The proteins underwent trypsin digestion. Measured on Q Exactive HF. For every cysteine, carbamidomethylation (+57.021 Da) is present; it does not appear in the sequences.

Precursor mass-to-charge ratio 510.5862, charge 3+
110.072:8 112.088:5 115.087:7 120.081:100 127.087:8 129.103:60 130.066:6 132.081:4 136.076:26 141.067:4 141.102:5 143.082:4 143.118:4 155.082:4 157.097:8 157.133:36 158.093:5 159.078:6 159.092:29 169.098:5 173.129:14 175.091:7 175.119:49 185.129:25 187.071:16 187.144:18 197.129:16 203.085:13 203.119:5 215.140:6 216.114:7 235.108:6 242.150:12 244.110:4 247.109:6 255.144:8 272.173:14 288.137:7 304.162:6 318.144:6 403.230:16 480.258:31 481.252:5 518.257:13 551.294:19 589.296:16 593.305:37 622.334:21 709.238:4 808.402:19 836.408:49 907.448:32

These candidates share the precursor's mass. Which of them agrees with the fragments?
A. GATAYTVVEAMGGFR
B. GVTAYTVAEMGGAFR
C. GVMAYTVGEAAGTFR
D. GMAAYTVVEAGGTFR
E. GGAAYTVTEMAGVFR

C fits best. In terms of matched b and y ions, the counts are 1 for A, 2 for B, 7 for C, 2 for D and 1 for E.

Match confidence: confident, 99%
Identified fragments: y1 (175.119) | y4 (480.258) | y5 (551.294) | y6 (622.334) | y8 (808.402) | b2 (157.097) | b3 (288.137) | y1-NH3 (158.093) | y3-H2O 2+ (203.119) | a2 (129.103) | internal AA-CO (115.087) | internal GT-H2O (141.067) | internal AA (143.082) | internal GT (159.078) | internal MA-CO (175.091) | internal GE (187.071) | internal MA (203.085) | internal AY (235.108) | imm(R-NH3) (112.088) | imm(F) (120.081) | imm(Y) (136.076)